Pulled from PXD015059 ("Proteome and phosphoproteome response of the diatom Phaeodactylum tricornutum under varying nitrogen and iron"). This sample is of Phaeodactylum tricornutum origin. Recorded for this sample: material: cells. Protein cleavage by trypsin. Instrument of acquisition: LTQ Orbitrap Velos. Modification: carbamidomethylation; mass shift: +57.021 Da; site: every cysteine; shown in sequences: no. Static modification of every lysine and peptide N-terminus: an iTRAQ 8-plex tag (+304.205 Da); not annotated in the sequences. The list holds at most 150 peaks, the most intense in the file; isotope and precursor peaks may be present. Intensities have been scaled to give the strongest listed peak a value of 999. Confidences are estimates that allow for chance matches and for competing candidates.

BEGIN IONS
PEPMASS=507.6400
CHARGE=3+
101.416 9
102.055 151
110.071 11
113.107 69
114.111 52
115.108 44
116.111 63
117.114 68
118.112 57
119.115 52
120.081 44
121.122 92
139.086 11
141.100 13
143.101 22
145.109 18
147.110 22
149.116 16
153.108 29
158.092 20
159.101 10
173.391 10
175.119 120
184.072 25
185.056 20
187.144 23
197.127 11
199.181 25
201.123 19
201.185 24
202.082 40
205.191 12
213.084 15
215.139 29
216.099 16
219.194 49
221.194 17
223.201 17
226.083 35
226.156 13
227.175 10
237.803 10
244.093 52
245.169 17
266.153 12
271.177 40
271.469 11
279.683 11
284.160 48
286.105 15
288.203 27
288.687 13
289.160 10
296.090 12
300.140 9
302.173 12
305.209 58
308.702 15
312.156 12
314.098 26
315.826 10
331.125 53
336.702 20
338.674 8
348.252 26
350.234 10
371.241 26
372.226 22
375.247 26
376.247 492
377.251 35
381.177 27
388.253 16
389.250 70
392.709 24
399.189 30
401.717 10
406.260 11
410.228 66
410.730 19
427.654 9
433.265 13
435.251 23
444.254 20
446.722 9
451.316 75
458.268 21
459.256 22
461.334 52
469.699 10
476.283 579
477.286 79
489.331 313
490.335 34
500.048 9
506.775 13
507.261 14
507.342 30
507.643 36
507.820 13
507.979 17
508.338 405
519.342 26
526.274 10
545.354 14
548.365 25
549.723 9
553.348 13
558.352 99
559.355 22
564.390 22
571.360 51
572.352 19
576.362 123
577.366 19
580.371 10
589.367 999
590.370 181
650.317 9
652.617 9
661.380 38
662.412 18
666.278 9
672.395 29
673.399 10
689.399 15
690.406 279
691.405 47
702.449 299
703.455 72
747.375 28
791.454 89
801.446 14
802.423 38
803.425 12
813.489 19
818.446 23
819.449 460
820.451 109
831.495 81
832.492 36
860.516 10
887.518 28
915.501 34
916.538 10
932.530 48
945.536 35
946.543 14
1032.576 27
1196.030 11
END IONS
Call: ALSNEIISTIR
Assignment confidence: secure, 99%
PTMs: only the fixed ones | Chemical formula: C59[13C]7H117N18[15N]O21 | Theoretical neutral mass: 1519.8877 Da | Precursor mass error: +6.9 ppm | Share of listed intensity explained: 77% | Backbone bonds with an ion: 10 of 10 | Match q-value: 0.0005 | Species: Phaeodactylum tricornutum | Precursor neutral mass: 1519.898 Da | Residues whose order the peaks leave open: none
Fragment ions:
102.055: imm E
113.107: tag reporter
114.111: tag reporter
115.108: tag reporter
116.111: tag reporter
117.114: tag reporter
118.112: tag reporter
119.115: tag reporter
121.122: tag reporter
158.092: y_1-NH3
175.119: y_1
184.072: int(SN-H2O)
187.144: int(TI-CO)
197.127: int(TI-H2O)
199.181: int(II-CO)
201.123: int(LS)
202.082: int(SN)
215.139: int(TI)
216.099: int(NE-CO)
226.083: int(NE-H2O)
227.175: int(II)
244.093: int(NE)
271.177: y_2-NH3
284.160: int(IST-H2O)
288.203: y_2
302.173: int(IST)
331.125: int(SNE)
348.252: a_1
371.241: y_3-H2O
372.226: y_3-NH3
376.247: b_1
377.251: b_1+i
389.250: y_3
458.268: y_4-H2O
459.256: y_4-NH3
461.334: a_2
476.283: y_4
477.286: y_4+i
489.331: b_2
490.335: b_2+i
548.365: a_3
558.352: b_3-H2O
559.355: b_3-H2O+i
571.360: y_5-H2O
576.362: b_3
577.366: b_3+i
589.367: y_5
590.370: y_5+i
662.412: a_4
672.395: b_4-H2O
673.399: b_4-H2O+i
690.406: b_4
691.405: b_4+i
702.449: y_6
703.455: y_6+i
791.454: a_5
801.446: b_5-H2O
802.423: b_5-NH3
803.425: b_5-NH3+i
813.489: y_7-H2O
819.449: b_5
820.451: b_5+i
831.495: y_7
832.492: y_7+i
915.501: b_6-NH3
932.530: b_6
945.536: y_8
946.543: y_8+i
1032.576: y_9